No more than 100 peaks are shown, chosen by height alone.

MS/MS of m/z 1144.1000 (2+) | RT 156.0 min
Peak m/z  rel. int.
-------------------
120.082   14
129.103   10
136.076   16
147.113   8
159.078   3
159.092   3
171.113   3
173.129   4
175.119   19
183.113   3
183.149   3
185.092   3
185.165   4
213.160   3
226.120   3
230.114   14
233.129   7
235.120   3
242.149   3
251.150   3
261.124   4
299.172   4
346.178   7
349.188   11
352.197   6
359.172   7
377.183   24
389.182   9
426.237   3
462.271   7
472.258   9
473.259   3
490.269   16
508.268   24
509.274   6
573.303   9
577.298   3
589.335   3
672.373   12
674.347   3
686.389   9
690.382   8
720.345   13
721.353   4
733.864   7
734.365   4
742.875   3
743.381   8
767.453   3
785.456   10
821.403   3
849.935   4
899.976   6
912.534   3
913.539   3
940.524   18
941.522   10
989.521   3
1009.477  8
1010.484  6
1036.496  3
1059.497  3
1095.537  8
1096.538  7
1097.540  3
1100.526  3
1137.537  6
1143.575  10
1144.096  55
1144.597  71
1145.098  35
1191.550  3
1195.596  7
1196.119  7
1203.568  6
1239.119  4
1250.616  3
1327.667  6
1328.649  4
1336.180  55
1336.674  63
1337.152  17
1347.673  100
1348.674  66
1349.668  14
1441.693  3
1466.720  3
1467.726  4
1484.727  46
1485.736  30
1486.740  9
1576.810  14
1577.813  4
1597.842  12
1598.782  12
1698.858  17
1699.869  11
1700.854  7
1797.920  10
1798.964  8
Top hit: SAAFIVTLHPLQSTTPDFWR
Chance of being right: 99%
PTMs: none
Calculated mass: 2286.1797 Da
Mass error: +2.5 ppm
Explained intensity: 67%
Neutral mass: 2286.185 Da
Assigned peaks: y1 175.119, y3 508.268, y5 720.345, y6 821.403, y8 1009.477, y9 1137.537, y10 1250.616, y11 1347.673, y11^2+ 674.347, y12 1484.727, y12^2+ 742.875, y14 1698.858, y14^2+ 849.935, y15 1797.920, b2 159.078, b3 230.114, b4 377.183, b5 490.269, b6 589.335, b7 690.382, b9 940.524, y12-H2O 1466.720, y12-NH3 1467.726, y12-H2O^2+ 733.864, b4-H2O 359.172, b5-H2O 472.258, b7-H2O 672.373, b8-H2O 785.456, a4 349.188, a5 462.271, a9 912.534, precursor^2+ 1144.096, int(IV-CO) 185.165, int(IV) 213.160, int(HP) 235.120, int(LQ) 242.149, int(LH) 251.150, int(TLH) 352.197, int(PLQS) 426.237, Imm-F 120.082, Imm-W 159.092, b5-H2O isotope 473.259, y3 isotope 509.274, y5 isotope 721.353, y12-H2O^2+ isotope 734.365, a9 isotope 913.539, b9 isotope 941.522, y8 isotope 1010.484, precursor^2+ isotope 1144.597, precursor^2+ 2nd isotope 1145.098, y11 isotope 1348.674, y11 2nd isotope 1349.668, y12 isotope 1485.736, y12 2nd isotope 1486.740, y14 isotope 1699.869

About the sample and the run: The sample was prepared from Homo sapiens. The sample: run type: fraction series; strain: HEK293; material: cells; dose: 250 µg peptide; fraction: 06. Enzyme: trypsin. Precursors were fragmented using HCD.